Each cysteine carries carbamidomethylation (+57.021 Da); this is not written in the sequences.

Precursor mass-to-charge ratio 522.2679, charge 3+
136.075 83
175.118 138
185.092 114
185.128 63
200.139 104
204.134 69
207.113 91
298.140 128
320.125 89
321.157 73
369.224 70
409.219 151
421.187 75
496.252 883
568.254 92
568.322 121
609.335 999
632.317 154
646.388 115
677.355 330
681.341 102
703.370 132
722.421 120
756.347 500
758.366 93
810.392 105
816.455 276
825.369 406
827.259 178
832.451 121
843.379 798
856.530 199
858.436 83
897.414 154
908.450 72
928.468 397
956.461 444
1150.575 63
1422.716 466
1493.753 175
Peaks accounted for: y5 (609.335) | y4 (496.252) | b8 (843.379) | b7 (756.347) | y12 (1422.716) | b9 (956.461) | b8-H2O (825.369) | a9 (928.468) | y13 (1493.753) | y3 (409.219) | y1 (175.118) | y6 (722.421) | immonium Y (136.075)
Interpretation: AAMRPNDSIISAYR (99%)
Molecular formula: C66H109N21O21S; Calculated mass: 1563.7828 Da; Mass error: -0.6 ppm; Explained intensity: 63%; Bond coverage: 8 of 13; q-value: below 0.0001; Neutral mass: 1563.782 Da; Residues the ladder does not order: M3-D7, A12-Y13
Another precursor seems to contribute: FSEIFNCK [z=2] - y3 (421.187) | y4 (568.254) | y5 (681.341) | y7 (897.414)

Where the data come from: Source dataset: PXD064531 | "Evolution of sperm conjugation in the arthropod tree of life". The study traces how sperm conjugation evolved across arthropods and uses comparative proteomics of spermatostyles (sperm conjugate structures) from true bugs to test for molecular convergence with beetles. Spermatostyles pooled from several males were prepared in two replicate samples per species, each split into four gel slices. Recorded for this sample: organism: Cuerna striata; material: spermatostyles (pooled from several males); extract: SDS-PAGE gel slice, in-gel tryptic digest; fraction: gel slice 2. Cleavage enzyme: trypsin. The mass spectrometer was Orbitrap Fusion Lumos.